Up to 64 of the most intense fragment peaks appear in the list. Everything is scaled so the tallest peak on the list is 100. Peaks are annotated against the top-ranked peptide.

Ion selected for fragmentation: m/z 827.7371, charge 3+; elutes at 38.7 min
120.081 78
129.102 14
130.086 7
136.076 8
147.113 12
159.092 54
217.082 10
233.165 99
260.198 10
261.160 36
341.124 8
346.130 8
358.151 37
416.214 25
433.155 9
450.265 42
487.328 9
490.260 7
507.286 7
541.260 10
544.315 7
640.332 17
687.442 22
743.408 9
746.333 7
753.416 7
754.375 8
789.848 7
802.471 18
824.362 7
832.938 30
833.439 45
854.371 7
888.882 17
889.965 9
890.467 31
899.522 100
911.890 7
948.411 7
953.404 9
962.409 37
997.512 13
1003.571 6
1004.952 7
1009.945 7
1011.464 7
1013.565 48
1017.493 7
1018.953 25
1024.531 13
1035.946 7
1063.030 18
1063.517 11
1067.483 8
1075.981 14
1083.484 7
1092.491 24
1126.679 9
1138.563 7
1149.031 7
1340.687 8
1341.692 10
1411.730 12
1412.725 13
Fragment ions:
120.08,imm F
129.10,y1-H2O
130.09,y1-NH3
136.08,imm Y
147.11,y1
159.09,imm W
341.12,b3-NH3
358.15,b3
416.21,y4
433.16,internal WMD
544.32,y5
743.41,y7
832.94,y16++
833.44,y16++ isotope
889.97,y17++
890.47,y8
953.40,b9-H2O
1003.57,y9
1340.69,y12
1341.69,y12 isotope
1411.73,y13
1412.73,y13 isotope
Ranking:
#1 NGWMDVNPGVASSYIFAQKPGDK - 99%
Bond coverage: 11 of 22
Precursor neutral mass: 2480.189 Da
Order not shown by the fragments: N1-W3, M4-V6, P8-V10, S12-Y14, A17-Q18, P20-D22
Likely interfering peptide: LFTDESPDTHKDKDFMEFINPDSLQVIK/4 at m/z 828.16, with y2 260.20, b2 261.16, y4 487.33, y6 687.44, y7 802.47, y8 899.52, y9 1013.57

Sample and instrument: Organisms in this study: Cellulophaga lytica and Pseudosulfitobacter pseudonitzschiae. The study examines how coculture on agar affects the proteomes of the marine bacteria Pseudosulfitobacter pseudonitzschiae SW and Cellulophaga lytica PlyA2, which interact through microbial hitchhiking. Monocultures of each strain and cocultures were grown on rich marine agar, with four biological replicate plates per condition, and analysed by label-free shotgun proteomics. Sample details: material: cells from agar colonies; medium: RMAR agar (1.2% agar). Digestion: trypsin. Measured on Orbitrap Exploris 480 (HCD).